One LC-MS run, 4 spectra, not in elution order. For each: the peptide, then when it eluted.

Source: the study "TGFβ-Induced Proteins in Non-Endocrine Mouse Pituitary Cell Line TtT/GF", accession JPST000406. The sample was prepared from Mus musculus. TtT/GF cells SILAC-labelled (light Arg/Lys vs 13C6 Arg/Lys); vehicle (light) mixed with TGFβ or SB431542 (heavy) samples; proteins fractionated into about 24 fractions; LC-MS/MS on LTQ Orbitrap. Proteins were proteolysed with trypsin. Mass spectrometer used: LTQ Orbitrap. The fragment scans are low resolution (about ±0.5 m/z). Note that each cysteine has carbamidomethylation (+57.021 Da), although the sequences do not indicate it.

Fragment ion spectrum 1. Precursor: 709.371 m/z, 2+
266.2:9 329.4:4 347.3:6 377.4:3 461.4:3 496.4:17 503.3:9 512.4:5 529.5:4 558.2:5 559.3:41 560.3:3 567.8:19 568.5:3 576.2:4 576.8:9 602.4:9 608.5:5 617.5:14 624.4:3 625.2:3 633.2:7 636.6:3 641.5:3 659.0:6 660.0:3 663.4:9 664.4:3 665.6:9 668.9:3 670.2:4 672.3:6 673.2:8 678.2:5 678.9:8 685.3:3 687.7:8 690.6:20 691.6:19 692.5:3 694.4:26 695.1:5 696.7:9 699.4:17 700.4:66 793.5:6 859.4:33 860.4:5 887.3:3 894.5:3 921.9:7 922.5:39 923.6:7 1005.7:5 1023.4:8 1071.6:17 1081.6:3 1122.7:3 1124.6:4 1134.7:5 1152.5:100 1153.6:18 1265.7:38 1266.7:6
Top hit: SPR[Label:13C(6)]PDSFETEIK[Label:13C(6)], probability 0.99
Ions assigned: 266.2 [y2], 347.3 [b3], 377.4 [y3-18], 496.4 [y4], 559.3 [b5], 560.3 [b5 isotope], 576.8 [b10^2], 617.5 [y10^2], 700.4 [precursor-18^2], 793.5 [b7], 859.4 [y7], 860.4 [y7 isotope], 894.5 [a8], 922.5 [b8], 923.6 [b8 isotope], 1023.4 [b9], 1071.6 [y9], 1124.6 [a10], 1134.7 [b10-18], 1152.5 [b10], 1153.6 [b10 isotope], 1265.7 [b11], 1266.7 [b11 isotope]
Recorded at 34.5 min

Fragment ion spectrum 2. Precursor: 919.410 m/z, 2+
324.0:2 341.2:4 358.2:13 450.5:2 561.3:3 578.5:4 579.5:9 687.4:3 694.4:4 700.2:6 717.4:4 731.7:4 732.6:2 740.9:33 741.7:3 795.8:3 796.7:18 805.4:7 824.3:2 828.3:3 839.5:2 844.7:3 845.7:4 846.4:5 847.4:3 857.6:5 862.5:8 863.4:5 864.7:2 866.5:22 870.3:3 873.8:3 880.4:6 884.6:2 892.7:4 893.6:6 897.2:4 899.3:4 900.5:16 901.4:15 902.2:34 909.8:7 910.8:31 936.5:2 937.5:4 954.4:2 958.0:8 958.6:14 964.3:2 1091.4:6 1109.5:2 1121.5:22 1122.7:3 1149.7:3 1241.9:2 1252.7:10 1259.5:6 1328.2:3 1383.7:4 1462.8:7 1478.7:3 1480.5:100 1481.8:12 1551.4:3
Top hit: NNEPMMYTYDEYK[Label:13C(6)]K[Label:13C(6)], probability 0.99
Ions assigned: 341.2 [b3-17], 358.2 [b3], 450.5 [y3], 579.5 [y4], 694.4 [y5], 700.2 [b6-17], 717.4 [b6], 740.9 [y11^2], 796.7 [y12-18^2], 805.4 [y12^2], 839.5 [y6-18], 857.6 [y6], 880.4 [b7], 910.8 [precursor-18^2], 958.6 [y7], 964.3 [b8-17], 1121.5 [y8], 1252.7 [y9], 1259.5 [b10], 1383.7 [y10], 1462.8 [y11-18], 1480.5 [y11]
Recorded at 44.5 min

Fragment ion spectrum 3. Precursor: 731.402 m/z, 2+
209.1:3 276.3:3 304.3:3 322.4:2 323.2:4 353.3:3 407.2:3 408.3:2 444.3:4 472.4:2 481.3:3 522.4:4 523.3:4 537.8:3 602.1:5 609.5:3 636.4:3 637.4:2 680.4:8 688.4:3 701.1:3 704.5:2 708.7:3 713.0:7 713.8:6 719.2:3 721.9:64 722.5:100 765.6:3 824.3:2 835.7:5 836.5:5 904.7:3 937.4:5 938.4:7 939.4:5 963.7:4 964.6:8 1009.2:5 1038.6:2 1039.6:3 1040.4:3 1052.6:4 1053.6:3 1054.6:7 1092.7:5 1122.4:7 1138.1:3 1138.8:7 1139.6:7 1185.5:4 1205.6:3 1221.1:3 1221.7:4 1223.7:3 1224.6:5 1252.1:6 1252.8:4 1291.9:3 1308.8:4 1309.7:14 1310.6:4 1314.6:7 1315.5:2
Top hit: QQLQQAEEALVAK[Label:13C(6)], probability 0.99
Ions assigned: 323.2 [y3], 353.3 [b3-17], 481.3 [b4-17], 636.4 [y6], 680.4 [b6-17], 722.5 [precursor-18^2], 765.6 [y7], 836.5 [y8], 937.4 [b8-18], 938.4 [b8-17], 964.6 [y9], 1092.7 [y10], 1139.6 [b10], 1221.7 [b11-17], 1309.7 [b12], 1310.6 [b12 isotope]
Recorded at 50.0 min

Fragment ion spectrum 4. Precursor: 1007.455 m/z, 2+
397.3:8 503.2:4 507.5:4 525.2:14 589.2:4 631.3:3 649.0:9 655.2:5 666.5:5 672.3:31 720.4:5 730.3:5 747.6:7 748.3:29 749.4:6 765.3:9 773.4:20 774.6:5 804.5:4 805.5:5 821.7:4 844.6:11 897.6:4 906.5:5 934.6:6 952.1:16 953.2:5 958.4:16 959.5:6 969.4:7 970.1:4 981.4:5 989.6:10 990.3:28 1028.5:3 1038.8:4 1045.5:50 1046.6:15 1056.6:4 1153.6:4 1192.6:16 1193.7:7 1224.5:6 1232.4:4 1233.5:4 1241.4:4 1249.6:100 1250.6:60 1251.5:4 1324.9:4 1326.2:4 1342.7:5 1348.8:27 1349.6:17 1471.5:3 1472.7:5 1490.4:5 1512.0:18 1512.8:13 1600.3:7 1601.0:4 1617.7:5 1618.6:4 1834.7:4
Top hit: MAGNEYVGFSNATFQSER[Label:13C(6)], probability 0.99
Ions assigned: 397.3 [y3], 503.2 [b5], 525.2 [y4], 672.3 [y5], 748.3 [b7-17], 749.4 [b7-17 isotope], 765.3 [b7], 773.4 [y6], 774.6 [y6 isotope], 844.6 [y7], 906.5 [y16^2], 958.4 [y8], 959.5 [y8 isotope], 969.4 [b9], 1045.5 [y9], 1046.6 [y9 isotope], 1056.6 [b10], 1153.6 [b11-17], 1192.6 [y10], 1193.7 [y10 isotope], 1224.5 [b12-17], 1249.6 [y11], 1250.6 [y11 isotope], 1342.7 [b13], 1348.8 [y12], 1349.6 [y12 isotope], 1472.7 [b14-17], 1617.7 [b15], 1618.6 [b15 isotope]
Recorded at 57.8 min